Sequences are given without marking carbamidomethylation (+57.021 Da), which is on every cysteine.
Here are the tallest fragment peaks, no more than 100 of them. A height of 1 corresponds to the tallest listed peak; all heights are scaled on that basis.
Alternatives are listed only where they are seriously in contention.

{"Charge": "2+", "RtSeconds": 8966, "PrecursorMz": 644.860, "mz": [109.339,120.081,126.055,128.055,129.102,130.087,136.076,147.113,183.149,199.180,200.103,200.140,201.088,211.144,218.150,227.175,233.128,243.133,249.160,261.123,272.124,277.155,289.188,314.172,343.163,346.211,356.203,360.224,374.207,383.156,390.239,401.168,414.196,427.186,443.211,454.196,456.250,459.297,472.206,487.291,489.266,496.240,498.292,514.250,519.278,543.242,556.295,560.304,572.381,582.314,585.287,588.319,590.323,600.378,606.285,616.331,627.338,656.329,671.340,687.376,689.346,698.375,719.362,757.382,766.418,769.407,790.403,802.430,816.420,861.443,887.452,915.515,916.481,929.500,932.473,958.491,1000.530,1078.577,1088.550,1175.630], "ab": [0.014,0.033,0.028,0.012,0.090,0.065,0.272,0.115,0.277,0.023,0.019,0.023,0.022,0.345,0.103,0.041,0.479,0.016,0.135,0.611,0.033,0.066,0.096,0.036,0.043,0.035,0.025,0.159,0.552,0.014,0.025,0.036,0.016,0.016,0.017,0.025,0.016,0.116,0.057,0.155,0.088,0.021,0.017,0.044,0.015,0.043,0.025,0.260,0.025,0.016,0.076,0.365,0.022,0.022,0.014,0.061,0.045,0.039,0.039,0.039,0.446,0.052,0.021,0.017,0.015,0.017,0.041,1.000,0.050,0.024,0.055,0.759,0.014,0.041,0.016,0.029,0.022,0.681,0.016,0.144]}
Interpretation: LPYILEAEAAAK [very high]
PTMs: none
Elemental formula: C60H97N13O18
Share of listed intensity explained: 89%
Bonds covered: 11 of 11
Species: Saccharomyces cerevisiae
Precursor neutral mass: 1287.705 Da
Cleavage: one end was not made by the enzyme
Order not shown by the fragments: none
Assigned peaks:
- y8, 802.43
- y9, 915.52
- y10, 1078.58
- internal-PY, 261.12
- b3, 374.21
- internal-PY-CO, 233.13
- y7, 689.35
- y11++, 588.32
- b2, 211.14
- a2, 183.15
- imm. Y, 136.08
- y6, 560.30
- y4, 360.22
- b4, 487.29
- y11, 1175.63
- internal-YI-CO, 249.16
- a4, 459.30
- y1, 147.11
- y2, 218.15
- y3, 289.19
- y1-H2O, 129.10
- y5, 489.27
- internal-YI, 277.16
- y1-NH3, 130.09
- internal-PYILE, 616.33
- internal-AEAA, 343.16
- b8, 929.50
- internal-IL, 227.18
- y7-H2O, 671.34
- internal-PYILEA, 687.38
- internal-EAEA, 401.17
- internal-LEA, 314.17
- a3, 346.21
- internal-AEA, 272.12
- internal-YIL, 390.24
- a5, 572.38
- y2-H2O, 200.14
- internal-IL-CO, 199.18
- internal-EA, 201.09
- b5, 600.38
- b9, 1000.53
- internal-LEAE, 443.21
- internal-LE, 243.13
- internal-YILE, 519.28

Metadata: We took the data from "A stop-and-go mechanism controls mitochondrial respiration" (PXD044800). In terms of species, the sample is from Saccharomyces cerevisiae. Enzyme used for proteolysis: trypsin. The peptides were measured on Orbitrap Exploris 480.